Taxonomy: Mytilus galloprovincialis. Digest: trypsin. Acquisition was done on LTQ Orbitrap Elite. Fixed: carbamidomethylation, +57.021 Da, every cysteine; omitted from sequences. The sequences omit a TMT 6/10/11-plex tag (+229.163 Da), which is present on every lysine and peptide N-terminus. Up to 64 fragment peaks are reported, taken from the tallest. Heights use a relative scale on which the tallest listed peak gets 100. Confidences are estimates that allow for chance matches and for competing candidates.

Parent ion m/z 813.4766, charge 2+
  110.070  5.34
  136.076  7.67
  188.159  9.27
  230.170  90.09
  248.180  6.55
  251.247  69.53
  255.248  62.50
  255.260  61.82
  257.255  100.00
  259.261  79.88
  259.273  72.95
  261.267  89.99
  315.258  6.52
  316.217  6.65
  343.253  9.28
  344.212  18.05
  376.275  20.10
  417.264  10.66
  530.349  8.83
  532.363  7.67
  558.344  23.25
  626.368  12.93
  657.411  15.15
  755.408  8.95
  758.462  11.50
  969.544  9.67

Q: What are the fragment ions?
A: 376.275: y1 +K; 626.368: y3 +SY; 755.408: y4 +E; 969.544: y6 +TI; 344.212: b1 +N; 558.344: b3 +TI; 657.411: b4 +V; 758.462: b5 +T; 316.217: a1; 417.264: a2; 530.349: a3; 136.076: immonium Y; 230.170: whole tag

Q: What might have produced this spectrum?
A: NTIVTIESYK [very strong, 99%]

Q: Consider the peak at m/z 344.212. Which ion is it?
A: m/z 344.212, ion b1, the first residue (N), charge 1+.

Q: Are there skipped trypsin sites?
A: None were missed.